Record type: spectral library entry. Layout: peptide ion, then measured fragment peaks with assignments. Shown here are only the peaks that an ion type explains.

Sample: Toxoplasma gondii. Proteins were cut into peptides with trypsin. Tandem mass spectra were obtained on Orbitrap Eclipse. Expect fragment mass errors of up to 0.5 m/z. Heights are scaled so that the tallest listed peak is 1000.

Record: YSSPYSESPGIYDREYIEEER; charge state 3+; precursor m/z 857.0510
[
986.80 : 1000 (y16++)
1116.95 : 802 (y18++)
1068.36 : 616 (y17++)
745.04 : 510 (y18+++)
835.22 : 495 (y13++)
878.77 : 431 (y14++)
943.34 : 295 (y15++)
136.12 : 279 (immonium Y)
1160.39 : 274 (y19++)
233.13 : 259 (b2-H2O)
774.13 : 188 (y19+++)
1203.97 : 187 (y20++)
320.21 : 102 (b3-H2O)
562.48 : 98 (y8++ or y4)
223.17 : 98 (a2)
304.25 : 94 (y2)
175.09 : 78 (y1)
786.72 : 76 (y12++)
701.54 : 76 (y10++)
157.10 : 64 (y1-H2O)
251.13 : 52 (b2)
433.26 : 39 (y3)
]
Certainty: 99%

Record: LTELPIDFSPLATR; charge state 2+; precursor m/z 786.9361
[
1116.68 : 1000 (y10)
1117.72 : 492 (y10 13C)
326.21 : 406 (b3-H2O)
558.94 : 386 (y10++)
344.20 : 286 (b3)
537.36 : 281 (b5-NH3)
197.16 : 224 (b2-H2O)
906.54 : 186 (y8)
791.54 : 181 (y7)
215.12 : 150 (b2)
1019.60 : 138 (y9)
792.52 : 117 (y7 13C)
639.54 : 115 (a6)
120.07 : 110 (immonium F)
276.13 : 109 (y2)
187.10 : 96 (a2)
429.40 : 90 (a4)
644.44 : 89 (y6)
615.54 : 83 (y11++)
907.59 : 69 (y8 13C)
557.47 : 67 (y5)
259.10 : 60 (y2-NH3)
1229.77 : 56 (y11)
439.29 : 55 (b4-H2O)
175.13 : 50 (y1)
1230.70 : 49 (y11 13C)
]
Certainty: 99%

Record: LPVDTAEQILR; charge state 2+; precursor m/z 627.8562
[
571.52 : 1000 (y10++)
945.62 : 917 (y8)
1044.67 : 473 (y9)
183.25 : 335 (a2)
658.41 : 330 (y5)
946.54 : 327 (y8 13C)
1045.69 : 318 (y9 13C)
175.17 : 307 (y1)
830.53 : 270 (y7)
729.37 : 269 (y6)
211.02 : 256 (b2)
]
Certainty: 99%